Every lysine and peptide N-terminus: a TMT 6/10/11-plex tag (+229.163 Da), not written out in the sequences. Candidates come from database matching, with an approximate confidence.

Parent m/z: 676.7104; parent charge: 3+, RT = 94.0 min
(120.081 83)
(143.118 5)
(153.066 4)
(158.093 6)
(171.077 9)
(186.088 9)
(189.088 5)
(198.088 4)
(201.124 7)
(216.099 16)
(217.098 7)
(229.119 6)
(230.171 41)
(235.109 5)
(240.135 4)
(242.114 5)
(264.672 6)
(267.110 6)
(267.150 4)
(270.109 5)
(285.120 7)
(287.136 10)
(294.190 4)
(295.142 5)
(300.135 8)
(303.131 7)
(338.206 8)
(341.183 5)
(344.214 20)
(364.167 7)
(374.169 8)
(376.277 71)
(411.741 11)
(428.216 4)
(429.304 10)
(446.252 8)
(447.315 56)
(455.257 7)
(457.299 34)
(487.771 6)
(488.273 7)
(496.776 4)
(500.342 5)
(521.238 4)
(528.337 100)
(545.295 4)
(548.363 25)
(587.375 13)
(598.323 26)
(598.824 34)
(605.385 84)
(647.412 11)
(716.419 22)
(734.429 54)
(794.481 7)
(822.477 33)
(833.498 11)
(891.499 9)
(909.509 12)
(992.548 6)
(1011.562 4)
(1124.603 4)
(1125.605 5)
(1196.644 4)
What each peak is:
y1 376.277
y2 447.315
y3 548.363
y4 605.385
y5 734.429
y6 833.498
b1 344.214
b2 457.299
b3 528.337
b5 822.477
b6 909.509
b8 1124.603
y4-H2O 587.375
y4-H2O²⁺ 294.190
y5-H2O 716.419
b6-H2O 891.499
b7-H2O 992.548
a2 429.304
a3 500.342
a5 794.481
NA-CO internal 158.093
ST-H2O internal 171.077
NA internal 186.088
ST internal 189.088
TN-H2O internal 198.088
VE-CO internal 201.124
TN internal 216.099
FS-H2O internal 217.098
VE internal 229.119
FS internal 235.109
STN-H2O internal 285.120
TNA internal 287.136
STN internal 303.131
STNA internal 374.169
imm(F) 120.081
whole tag 230.171
b8 M+1 1125.605
Call: NLAFFSTNAVEGTAK, 99%
Mods: only the fixed ones; Chemical formula: C86[13C]8H148N20[15N]2O27; Calculated monoisotopic mass: 2027.1093 Da; Intensity explained: 80%; Cleavages seen: 12 of 14; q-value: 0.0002

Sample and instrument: The sample is from Drosophila melanogaster. Sample conditions: run type: fraction series; strain: w1118; material: thorax (skeletal muscle), male; mixed conditions: age 1 week and 8 weeks; fraction: 8. Protease: trypsin. These are HCD spectra acquired on Orbitrap Fusion.